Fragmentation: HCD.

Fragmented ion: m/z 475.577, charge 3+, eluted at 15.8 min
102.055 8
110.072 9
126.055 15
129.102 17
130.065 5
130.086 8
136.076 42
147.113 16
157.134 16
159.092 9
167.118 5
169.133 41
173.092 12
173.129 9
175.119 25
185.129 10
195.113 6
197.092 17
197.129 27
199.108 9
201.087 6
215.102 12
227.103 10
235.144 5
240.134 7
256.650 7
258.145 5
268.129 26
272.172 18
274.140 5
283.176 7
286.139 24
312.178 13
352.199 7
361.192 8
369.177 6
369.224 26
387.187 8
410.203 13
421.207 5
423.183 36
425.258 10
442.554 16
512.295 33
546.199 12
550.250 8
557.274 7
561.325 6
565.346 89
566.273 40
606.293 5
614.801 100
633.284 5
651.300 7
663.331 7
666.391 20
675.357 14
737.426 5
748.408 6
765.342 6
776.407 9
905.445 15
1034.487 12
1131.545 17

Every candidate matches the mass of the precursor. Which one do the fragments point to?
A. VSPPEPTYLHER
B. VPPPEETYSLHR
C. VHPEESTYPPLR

B.

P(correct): 0.99
Interpreted peaks:
- 175.119: y1
- 312.178: y2
- 425.258: y3
- 512.295: y4
- 256.650: y4 2+
- 675.357: y5
- 776.407: y6
- 905.445: y7
- 1034.487: y8
- 1131.545: y9
- 566.273: y9 2+
- 614.801: y10 2+
- 410.203: y10 3+
- 663.331: y11 2+
- 442.554: y11 3+
- 197.129: b2
- 557.274: y9-H2O 2+
- 606.293: y10-NH3 2+
- 169.133: a2
- 167.118: int(PP-CO)
- 195.113: int(PP)
- 199.108: int(PE-CO)
- 227.103: int(PE)
- 421.207: int(PPPE)
- 550.250: int(PPPEE)
- 651.300: int(PPPEET)
- 102.055: immonium E
- 110.072: immonium H
- 136.076: immonium Y